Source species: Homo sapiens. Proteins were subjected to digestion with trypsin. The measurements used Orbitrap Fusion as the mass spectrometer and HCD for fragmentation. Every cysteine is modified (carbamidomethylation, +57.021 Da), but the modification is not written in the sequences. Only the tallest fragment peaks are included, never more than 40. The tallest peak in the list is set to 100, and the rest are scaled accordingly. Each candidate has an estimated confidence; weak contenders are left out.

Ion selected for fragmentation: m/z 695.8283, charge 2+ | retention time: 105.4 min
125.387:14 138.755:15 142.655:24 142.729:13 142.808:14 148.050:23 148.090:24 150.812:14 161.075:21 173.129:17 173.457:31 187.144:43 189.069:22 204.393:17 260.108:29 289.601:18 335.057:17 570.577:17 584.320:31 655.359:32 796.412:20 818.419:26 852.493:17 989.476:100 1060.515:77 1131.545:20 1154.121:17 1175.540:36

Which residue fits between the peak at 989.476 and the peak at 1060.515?
The interval measures 71.039 and matches alanine (A), residue mass 71.037.

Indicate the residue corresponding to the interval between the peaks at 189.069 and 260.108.
The distance between the peaks is 71.039, which fits the residue mass of alanine (A), 71.037.

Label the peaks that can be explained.
ion	m/z
y4	584.320
y5	655.359
y6	818.419
y8	989.476
y9	1060.515
y10	1131.545
b2	189.069
b3	260.108
a2	161.075

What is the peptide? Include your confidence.
GMAAAGNYAWVNR[+10.0083] (firm, 99%)

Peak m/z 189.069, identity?
The signal at m/z 189.069 is annotated b2: the first 2 residues (GM), charge 1+.

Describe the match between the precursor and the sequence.
Calc. m/z 695.8316, error -4.8 ppm.

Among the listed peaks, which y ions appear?
y4, y5, y6, y8, y9 and y10.